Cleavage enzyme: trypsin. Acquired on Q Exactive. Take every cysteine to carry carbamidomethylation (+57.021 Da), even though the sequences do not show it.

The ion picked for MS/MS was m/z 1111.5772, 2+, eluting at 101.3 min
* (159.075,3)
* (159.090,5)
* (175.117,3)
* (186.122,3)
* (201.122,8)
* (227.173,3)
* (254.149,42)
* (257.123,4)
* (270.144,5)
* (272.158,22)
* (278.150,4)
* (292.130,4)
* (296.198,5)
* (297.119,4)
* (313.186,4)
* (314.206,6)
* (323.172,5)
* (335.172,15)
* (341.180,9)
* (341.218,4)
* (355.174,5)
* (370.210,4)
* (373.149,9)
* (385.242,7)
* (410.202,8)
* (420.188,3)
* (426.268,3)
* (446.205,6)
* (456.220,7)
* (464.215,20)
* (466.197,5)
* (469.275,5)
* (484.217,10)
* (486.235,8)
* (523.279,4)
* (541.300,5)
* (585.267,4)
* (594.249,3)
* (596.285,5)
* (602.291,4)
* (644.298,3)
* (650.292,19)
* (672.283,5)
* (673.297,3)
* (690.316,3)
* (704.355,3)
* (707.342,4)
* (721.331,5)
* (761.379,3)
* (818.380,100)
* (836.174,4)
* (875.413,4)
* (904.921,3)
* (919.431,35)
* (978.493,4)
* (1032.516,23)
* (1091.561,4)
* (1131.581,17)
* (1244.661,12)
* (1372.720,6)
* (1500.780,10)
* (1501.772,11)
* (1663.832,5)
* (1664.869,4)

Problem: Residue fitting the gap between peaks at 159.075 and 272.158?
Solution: Spacing 113.083 -> leucine or isoleucine (L/I), residue mass 113.084.

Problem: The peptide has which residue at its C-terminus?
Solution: Lysine, K.

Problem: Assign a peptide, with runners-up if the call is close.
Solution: ASLLSSYGAQLVLTPAWEGMK
How sure: very strong, 99%

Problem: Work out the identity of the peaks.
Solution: [(159.075, "b2"), (159.090, "Imm-W"), (201.122, "int. SL"), (227.173, "int. LL"), (254.149, "b3-H2O"), (257.123, "int. GAQ"), (270.144, "int. TPA"), (272.158, "b3"), (278.150, "y2"), (292.130, "int. YGA"), (296.198, "int. SLL-H2O"), (313.186, "int. AQL"), (314.206, "int. SLL"), (335.172, "y3"), (341.218, "int. QLV"), (355.174, "int. PAW"), (373.149, "int. WEG"), (385.242, "b4"), (420.188, "int. YGAQ"), (446.205, "y4-H2O"), (456.220, "int. TPAW"), (464.215, "y4"), (484.217, "int. PAWE"), (541.300, "b6-H2O"), (650.292, "y5"), (704.355, "b7-H2O"), (721.331, "y6"), (761.379, "b8-H2O"), (818.380, "y7"), (919.431, "y8"), (978.493, "b10"), (1032.516, "y9"), (1091.561, "b11"), (1131.581, "y10"), (1244.661, "y11"), (1372.720, "y12"), (1500.780, "y14"), (1501.772, "y14 13C"), (1663.832, "y15")]

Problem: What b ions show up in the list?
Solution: b2, b3, b4, b10 and b11.